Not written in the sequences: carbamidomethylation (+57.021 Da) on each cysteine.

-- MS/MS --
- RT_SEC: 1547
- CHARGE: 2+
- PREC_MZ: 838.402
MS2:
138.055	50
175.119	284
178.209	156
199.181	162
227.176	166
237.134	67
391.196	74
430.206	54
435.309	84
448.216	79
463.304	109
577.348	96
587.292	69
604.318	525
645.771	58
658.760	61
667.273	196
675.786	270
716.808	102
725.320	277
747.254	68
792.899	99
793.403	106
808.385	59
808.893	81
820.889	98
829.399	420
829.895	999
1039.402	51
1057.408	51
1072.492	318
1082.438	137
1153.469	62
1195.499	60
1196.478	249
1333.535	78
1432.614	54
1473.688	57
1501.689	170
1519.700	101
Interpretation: LIVHNGYCDGRSER (99%)
Molecular formula: C69H110N24O23S | Theoretical neutral mass: 1674.7896 Da | Explained intensity: 81% | Order not fixed by the main ion series: G6-D9, G10-R11, S12-E13
Explained peaks: 175.119 y1, 391.196 y3, 604.318 y5, 675.786 y11++, 725.320 y12++, 227.176 b2, 463.304 b4, 577.348 b5, 1072.492 b9, 1501.689 b13, 587.292 y5-NH3, 1082.438 y9-NH3, 1195.499 y10-H2O, 1196.478 y10-NH3, 1333.535 y11-NH3, 667.273 y11-NH3++, 1432.614 y12-NH3, 716.808 y12-NH3++, 199.181 a2, 435.309 a4, 1473.688 a13, 829.399 prec-H2O++, 829.895 prec-NH3++, 237.134 internal-VH, 430.206 internal-GRSE

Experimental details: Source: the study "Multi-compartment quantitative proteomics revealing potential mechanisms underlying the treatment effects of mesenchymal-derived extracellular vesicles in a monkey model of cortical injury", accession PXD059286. Taxonomy: Macaca mulatta. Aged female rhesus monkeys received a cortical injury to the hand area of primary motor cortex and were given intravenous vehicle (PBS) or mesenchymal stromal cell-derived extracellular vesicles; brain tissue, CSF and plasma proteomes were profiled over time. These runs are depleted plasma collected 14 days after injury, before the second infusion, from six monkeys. Experimental condition: material: depleted plasma; health: cortical injury of primary motor cortex; time: 14 days after injury (before second infusion). Proteins were digested with trypsin. Mass spectrometer Orbitrap Fusion Lumos, fragmentation HCD.